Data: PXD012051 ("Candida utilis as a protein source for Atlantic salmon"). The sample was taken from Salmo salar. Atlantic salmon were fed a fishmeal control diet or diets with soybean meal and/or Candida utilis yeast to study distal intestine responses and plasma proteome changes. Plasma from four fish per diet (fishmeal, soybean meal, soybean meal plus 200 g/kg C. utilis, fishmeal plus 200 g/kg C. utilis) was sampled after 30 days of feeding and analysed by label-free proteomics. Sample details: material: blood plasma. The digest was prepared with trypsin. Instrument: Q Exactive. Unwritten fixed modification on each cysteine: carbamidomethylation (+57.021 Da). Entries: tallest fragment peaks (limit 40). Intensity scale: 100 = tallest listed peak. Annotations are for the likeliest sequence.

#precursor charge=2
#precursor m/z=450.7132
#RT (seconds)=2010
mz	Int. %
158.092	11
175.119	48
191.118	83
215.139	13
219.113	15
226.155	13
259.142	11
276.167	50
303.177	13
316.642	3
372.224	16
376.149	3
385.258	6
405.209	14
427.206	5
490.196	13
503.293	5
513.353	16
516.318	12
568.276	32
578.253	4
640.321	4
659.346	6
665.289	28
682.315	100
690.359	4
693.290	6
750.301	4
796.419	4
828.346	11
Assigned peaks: y1 at 175.119; y2 at 276.167; y3 at 405.209; y4 at 568.276; y5 at 682.315; b2 at 219.113; y1-NH3 at 158.092; y2-NH3 at 259.142; y5-NH3 at 665.289; a2 at 191.118
First choice: AFNYETR
How sure: high, 99%
Molecular formula: C40H57N11O13 | Explained intensity: 71% | Order taken from the database: A1-F2